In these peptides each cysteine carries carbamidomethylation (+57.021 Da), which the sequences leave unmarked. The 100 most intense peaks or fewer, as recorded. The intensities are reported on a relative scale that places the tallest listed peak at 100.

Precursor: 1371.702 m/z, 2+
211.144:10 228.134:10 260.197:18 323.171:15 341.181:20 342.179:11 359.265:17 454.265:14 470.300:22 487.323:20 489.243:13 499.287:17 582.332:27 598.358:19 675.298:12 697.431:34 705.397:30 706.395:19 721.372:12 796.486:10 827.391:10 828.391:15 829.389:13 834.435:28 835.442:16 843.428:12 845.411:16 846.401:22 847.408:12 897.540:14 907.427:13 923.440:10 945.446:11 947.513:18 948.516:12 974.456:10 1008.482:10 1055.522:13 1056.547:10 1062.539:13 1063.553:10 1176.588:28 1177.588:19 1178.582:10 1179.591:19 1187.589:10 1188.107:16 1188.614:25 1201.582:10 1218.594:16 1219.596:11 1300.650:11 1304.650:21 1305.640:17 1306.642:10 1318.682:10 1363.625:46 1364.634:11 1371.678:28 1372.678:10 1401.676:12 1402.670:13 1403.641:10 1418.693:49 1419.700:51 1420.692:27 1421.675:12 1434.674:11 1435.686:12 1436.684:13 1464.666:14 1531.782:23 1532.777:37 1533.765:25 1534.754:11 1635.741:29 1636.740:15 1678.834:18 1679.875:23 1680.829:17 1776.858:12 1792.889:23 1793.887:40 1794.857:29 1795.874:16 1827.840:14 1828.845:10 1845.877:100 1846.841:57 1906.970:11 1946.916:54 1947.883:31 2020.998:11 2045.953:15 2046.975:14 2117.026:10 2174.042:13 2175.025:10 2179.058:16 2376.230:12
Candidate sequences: {"VVVTGLGAVTPLGNTPEETWESMVAGK": "99%"}
Modifications: none | Elemental formula: C121H196N30O40S | Cleavages seen: 10 of 26 | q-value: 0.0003 | Protein match: 3-oxoacyl-[acyl-carrier-protein] synthase 2 (fabF, D8DXQ1) | Protein's organism: Segatella baroniae | Neutral mass: 2741.389 Da | Order not fixed by the main ion series: V1-L6, P11-L12, G13-N14, P16-E18, W20-K27
Labelled peaks: 228.134 [internal GLG] | 697.431 [b8+] | 796.486 [b9+] | 897.540 [b10+] | 907.427 [y8+] | 923.440 [y17++] | 1008.482 [y9+] | 1363.625 [y12+] | 1364.634 [y12+ 13C] | 1464.666 [y13+] | 1635.741 [y15+] | 1636.740 [y15+ 13C] | 1827.840 [y17-H2O+] | 1828.845 [y17-H2O+ 13C] | 1845.877 [y17+] | 1946.916 [y18+] | 2045.953 [y19+] | 2117.026 [y20+] | 2174.042 [y21+]

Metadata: Sample: Segatella baroniae B14. Experimental condition: strain: B14; material: cells; medium: M2-B. The protease used was trypsin. Spectra were recorded on Q Exactive HF using HCD fragmentation.